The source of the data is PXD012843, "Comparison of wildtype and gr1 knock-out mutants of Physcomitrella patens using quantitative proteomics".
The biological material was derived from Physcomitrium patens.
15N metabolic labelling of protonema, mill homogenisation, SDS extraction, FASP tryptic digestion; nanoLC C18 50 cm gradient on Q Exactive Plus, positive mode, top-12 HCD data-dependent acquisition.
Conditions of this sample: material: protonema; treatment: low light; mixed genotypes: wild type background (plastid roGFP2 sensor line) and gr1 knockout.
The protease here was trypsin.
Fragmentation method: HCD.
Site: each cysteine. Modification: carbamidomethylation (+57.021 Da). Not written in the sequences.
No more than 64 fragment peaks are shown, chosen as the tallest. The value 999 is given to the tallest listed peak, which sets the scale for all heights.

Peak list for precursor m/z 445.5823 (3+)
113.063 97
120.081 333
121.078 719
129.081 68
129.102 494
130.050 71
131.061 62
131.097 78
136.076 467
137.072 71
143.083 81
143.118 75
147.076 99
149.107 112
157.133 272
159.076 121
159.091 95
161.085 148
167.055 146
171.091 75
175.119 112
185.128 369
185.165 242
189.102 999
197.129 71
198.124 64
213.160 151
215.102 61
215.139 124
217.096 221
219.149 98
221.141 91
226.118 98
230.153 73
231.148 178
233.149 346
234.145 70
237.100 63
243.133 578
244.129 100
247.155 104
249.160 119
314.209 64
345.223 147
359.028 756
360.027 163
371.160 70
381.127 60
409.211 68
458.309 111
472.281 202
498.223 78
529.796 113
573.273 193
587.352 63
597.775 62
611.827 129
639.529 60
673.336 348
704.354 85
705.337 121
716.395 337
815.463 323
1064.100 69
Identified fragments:
* 175.119 = y1 +R
* 345.223 = y3 +GI
* 458.309 = y4 +L
* 587.352 = y5 +E
* 716.395 = y6 +E
* 815.463 = y7 +V
* 472.281 = y8^2+ +K
* 529.796 = y9^2+ +D
* 249.160 = a2
* 136.076 = imm(Y)
ID: IYDKVEELGIR
Confidence: 0.99
Molecular formula: C60H99N15O19; Error: +0.7 ppm; Matched intensity: 17%; Bond coverage: 8 of 10; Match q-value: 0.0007; Protein: Uncharacterized protein (LOC112277892, A9T3H9); Organism: Physcomitrium patens; Measured neutral mass: 1333.725 Da; Order not shown by the fragments: I1-Y2, G9-I10